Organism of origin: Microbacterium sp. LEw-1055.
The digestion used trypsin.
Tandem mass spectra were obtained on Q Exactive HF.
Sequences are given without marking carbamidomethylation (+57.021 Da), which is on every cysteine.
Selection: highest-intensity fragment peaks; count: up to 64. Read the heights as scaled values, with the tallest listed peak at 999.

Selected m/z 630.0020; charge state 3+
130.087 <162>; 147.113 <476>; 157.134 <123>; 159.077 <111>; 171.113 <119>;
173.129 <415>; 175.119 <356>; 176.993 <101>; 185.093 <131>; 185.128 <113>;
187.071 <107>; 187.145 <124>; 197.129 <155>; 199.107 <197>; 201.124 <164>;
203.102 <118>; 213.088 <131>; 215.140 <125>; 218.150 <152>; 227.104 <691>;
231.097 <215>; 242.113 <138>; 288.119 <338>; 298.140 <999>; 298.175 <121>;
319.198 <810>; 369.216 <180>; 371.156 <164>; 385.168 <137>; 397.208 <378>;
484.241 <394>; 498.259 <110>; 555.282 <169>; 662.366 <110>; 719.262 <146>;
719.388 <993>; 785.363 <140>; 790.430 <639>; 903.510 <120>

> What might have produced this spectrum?
LSPEAVSATELAGETITAK
Probability correct: 99%

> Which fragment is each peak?
130.087  y1-NH3
147.113  y1
157.134  int LA-CO
159.077  int SA
171.113  int AV
173.129  a2
185.093  int SP
185.128  int LA
187.071  int GE
187.145  int TI-CO
197.129  int TI-H2O
199.107  int PE-CO
201.124  b2
203.102  int TE-CO
213.088  int TE-H2O
215.140  int TI
218.150  y2
227.104  int PE
231.097  int TE
288.119  int GET
298.140  int PEA
298.175  b3
319.198  y3
397.208  int PEAV
484.241  int PEAVS
498.259  b5
662.366  y6
719.388  y7
790.430  y8
903.510  y9

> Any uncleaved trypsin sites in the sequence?
No.

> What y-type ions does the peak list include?
y1, y2, y3, y6, y7, y8 and y9.